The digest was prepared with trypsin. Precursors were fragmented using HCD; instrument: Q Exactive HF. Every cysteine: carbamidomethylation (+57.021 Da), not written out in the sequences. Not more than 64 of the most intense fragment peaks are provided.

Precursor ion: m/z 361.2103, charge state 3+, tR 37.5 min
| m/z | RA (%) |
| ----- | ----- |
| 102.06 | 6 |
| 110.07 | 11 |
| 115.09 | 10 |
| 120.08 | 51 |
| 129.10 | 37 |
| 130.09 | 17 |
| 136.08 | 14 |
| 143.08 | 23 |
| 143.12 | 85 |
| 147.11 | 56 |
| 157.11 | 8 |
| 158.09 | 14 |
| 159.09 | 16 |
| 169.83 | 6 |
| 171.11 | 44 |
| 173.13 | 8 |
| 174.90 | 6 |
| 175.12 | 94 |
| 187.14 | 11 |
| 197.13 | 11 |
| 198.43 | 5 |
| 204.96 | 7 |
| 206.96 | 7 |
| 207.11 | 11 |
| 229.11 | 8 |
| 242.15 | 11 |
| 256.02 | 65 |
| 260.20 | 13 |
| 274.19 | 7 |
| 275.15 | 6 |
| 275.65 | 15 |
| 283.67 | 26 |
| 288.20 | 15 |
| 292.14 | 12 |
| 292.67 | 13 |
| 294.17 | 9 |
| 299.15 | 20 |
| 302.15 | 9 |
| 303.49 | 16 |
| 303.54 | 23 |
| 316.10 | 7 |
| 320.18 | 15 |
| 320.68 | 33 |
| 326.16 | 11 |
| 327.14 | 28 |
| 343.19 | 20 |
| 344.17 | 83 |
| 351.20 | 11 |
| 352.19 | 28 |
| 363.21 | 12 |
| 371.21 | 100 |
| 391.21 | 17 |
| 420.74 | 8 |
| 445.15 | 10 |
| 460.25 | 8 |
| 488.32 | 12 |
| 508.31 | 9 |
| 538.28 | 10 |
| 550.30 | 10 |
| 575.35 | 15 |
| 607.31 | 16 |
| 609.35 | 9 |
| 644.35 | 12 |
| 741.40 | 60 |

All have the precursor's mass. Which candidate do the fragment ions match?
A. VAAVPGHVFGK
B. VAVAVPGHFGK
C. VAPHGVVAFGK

Answer: A
Matching the b and y ions to the spectrum gives 9 for A, 5 for B and 3 for C.

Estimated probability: 99%
Peaks accounted for: 110.07 imm. H, 120.08 imm. F, 129.10 y1-H2O+, 130.09 y1-NH3+, 143.12 a2+, 147.11 y1+, 171.11 b2+, 242.15 b3+, 292.14 internal-PGH, 294.17 y5++, 351.20 y3+, 371.21 y7++, 391.21 internal-VPGH, 420.74 y8++, 538.28 internal-PGHVF, 644.35 y6+, 741.40 y7+